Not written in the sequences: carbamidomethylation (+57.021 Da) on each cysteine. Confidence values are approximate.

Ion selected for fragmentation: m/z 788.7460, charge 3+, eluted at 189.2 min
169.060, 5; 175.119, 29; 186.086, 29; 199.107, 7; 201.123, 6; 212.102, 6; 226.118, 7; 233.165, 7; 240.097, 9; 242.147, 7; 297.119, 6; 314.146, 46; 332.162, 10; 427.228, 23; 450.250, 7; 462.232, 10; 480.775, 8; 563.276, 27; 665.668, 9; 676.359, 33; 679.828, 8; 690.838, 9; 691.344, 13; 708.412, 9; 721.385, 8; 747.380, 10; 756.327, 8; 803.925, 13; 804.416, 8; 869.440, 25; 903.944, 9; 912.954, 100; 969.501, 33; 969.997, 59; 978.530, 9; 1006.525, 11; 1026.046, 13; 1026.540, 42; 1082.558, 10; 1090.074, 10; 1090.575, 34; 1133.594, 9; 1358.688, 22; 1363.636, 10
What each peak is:
175.119  y1+ +R
462.232  y4+ +ASE
563.276  y5+ +T
676.359  y6+ +L
690.838  y13++
747.380  y14++ +I
803.925  y15++ +L
869.440  y16++ +M
912.954  y17++ +S
969.501  y18++ +I
1026.046  y19++ +L
1090.074  y20++ +Q
186.086  b2+ +GQ
314.146  b3+ +Q
427.228  b4+ +L
450.250  y8-H2O++
1363.636  y13-NH3+
903.944  y17-H2O++
169.060  b2-NH3+
297.119  b3-NH3+
1358.688  b13-H2O+
201.123  internal IS
242.147  internal QL
332.162  internal ISM
691.344  y13++ 13C
969.997  y18++ 13C
ID: GQQLISMLIPESGAQILTASER and a sodium ion in place of a proton (+21.982 Da), position not fixed by the fragments (highly likely, 90%)
Protein: DNA gyrase subunit A (gyrA, P48372)
Position in protein: 773-794
Neutral mass: 2363.216 Da

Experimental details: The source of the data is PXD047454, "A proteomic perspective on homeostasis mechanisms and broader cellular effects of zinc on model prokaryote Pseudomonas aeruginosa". This sample is of Pseudomonas aeruginosa PAO1 origin. Sample details: material: cells; medium: M9 minimal medium; time: 16 h (mid-log phase). Proteins were subjected to digestion with trypsin. The instrument used was Q Exactive.